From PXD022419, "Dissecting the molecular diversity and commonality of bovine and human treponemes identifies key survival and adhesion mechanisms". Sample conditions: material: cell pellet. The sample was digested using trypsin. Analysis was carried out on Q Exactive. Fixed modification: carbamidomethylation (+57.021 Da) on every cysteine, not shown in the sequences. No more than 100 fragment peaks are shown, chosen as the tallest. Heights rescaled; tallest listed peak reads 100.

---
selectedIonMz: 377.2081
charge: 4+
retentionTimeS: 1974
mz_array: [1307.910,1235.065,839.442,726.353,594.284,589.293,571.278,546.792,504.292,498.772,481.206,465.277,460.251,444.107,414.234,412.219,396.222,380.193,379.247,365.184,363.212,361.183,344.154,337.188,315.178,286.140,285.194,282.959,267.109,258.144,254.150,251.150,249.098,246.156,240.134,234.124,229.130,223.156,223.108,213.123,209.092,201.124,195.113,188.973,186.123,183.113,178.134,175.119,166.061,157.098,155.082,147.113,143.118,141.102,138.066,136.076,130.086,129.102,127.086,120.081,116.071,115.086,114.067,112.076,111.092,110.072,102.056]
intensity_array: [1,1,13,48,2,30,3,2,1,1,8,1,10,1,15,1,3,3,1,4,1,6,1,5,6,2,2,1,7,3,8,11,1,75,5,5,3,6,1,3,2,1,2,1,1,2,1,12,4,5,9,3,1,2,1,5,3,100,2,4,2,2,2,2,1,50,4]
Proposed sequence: GVKEPGVLHEVDAR
Conf.: near certain, 99%
Modifications: none
Elemental formula: C65H108N20O21
Calculated monoisotopic mass: 1504.7998 Da
Explained intensity: 85%
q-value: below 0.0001
Order not fixed by the main ion series: G1-V2, P5-V7
Fragment ions:
ion	m/z
Imm-E	102.056
Imm-H	110.072
internal-PG-CO	127.086
a2	129.102
internal-PG	155.082
b2	157.098
y1	175.119
internal-LH-CO	223.156
y2-NH3	229.130
internal-KE-H2O	240.134
y2	246.156
internal-HE-H2O	249.098
internal-LH	251.150
internal-PGV	254.150
internal-KE	258.144
internal-HE	267.109
b3	285.194
internal-VDA	286.140
y3-NH3	344.154
y3	361.183
internal-LHE	380.193
b4-H2O	396.222
internal-KEPG	412.219
b4	414.234
y4	460.251
internal-HEVD	481.206
internal-PGVLH	504.292
y10++	546.792
y5-H2O	571.278
y5	589.293
y6	726.353
y7	839.442